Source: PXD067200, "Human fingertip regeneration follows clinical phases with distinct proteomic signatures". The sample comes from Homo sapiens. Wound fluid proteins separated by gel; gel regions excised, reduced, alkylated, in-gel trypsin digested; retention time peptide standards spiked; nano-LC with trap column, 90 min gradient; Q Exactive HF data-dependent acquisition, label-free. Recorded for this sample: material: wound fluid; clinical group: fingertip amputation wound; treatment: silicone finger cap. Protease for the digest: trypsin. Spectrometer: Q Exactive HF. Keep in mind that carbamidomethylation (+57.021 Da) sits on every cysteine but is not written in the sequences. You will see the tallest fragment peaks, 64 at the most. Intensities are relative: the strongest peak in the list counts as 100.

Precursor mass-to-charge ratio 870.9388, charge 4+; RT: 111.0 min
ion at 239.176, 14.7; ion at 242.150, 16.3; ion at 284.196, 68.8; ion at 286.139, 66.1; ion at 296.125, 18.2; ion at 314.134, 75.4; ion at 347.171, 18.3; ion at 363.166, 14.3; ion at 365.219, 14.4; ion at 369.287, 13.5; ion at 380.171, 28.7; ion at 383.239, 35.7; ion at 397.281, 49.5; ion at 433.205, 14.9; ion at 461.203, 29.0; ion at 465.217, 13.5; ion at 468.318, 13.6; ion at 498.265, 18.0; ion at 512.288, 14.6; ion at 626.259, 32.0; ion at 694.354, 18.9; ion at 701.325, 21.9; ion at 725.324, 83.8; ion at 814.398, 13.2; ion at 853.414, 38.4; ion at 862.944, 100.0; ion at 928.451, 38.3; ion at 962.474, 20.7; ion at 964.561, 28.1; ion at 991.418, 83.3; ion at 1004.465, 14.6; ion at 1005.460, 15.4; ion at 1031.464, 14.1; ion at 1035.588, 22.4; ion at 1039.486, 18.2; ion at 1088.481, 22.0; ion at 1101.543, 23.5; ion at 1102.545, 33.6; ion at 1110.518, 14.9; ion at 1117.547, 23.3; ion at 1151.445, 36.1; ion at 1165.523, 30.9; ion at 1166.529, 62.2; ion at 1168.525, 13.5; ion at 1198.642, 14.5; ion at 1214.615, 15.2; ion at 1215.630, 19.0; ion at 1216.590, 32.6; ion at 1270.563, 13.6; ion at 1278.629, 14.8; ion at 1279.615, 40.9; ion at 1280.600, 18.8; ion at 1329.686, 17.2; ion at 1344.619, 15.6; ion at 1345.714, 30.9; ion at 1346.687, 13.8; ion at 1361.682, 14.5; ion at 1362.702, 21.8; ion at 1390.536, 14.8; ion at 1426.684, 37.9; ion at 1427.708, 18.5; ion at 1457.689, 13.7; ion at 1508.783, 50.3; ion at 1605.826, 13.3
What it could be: unassigned